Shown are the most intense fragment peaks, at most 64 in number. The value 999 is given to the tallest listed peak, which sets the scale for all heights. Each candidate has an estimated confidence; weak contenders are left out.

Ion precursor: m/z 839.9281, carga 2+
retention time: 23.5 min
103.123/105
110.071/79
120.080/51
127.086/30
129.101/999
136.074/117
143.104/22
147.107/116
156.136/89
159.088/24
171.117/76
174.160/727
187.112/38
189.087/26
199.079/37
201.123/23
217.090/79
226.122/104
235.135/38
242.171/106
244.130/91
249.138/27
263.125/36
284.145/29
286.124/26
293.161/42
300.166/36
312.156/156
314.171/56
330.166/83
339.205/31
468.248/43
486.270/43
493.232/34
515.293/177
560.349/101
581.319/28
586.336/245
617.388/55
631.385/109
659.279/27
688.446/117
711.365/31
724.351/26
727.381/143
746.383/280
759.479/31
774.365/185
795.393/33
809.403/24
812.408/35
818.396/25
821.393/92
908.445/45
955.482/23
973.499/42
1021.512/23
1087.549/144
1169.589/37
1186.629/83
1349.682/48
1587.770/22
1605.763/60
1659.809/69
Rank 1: DTLYVNNIPYHTTK (fairly high)
Chemical formula: C76H115N19O24
Mass error: +3.2 ppm
Matched intensity: 37%
Cleavages seen: 6 of 13
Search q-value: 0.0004
Neutral mass: 1677.842 Da
Order not fixed by the main ion series: D1-L3, N7-I8, P9-Y10, H11-K14
Peak assignments:
  486.270 y4
  746.383 y6
  973.499 y8
  1087.549 y9
  1186.629 y10
  1349.682 y11
  330.166 b3
  493.232 b4
  129.101 y1-H2O
  468.248 y4-H2O
  955.482 y8-H2O
  1169.589 y10-NH3
  312.156 b3-H2O
  189.087 a2
  110.071 H immonium
  136.074 Y immonium

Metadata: Proteins were cut into peptides with trypsin.